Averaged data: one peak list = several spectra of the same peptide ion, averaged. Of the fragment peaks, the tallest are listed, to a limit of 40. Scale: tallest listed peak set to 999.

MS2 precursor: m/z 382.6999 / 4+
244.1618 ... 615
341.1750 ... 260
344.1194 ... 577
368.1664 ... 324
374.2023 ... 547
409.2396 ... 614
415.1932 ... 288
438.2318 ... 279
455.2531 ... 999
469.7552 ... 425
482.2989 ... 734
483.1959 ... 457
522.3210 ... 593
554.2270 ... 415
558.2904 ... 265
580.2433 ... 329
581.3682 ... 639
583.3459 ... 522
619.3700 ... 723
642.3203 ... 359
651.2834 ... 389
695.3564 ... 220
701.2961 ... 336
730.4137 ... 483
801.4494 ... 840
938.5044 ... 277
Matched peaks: y4+ 455.2531, y7+ 801.4494, y2+ 244.1618, PDM internal 344.1194, y5+ 583.3459, y6+ 730.4137, DMVH internal 483.1959, y8++ 469.7552, PDMVHA internal 651.2834, y11++ 642.3203, PDMVH internal 580.2433, MVH internal 368.1664, y4-NH3+ 438.2318, y8+ 938.5044, y3-NH3+ 341.1750
Best match: FPDMVHAFKPNPK, probability 99%
Modifications: none
Calculated monoisotopic mass: 1526.7704 Da
Matched intensity: 57%
Organism: Zea mays
Residues the ladder does not order: F1-P2, D3-V5, P10-N11, P12-K13

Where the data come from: Origin (species): Zea mays. Fragmentation: CID.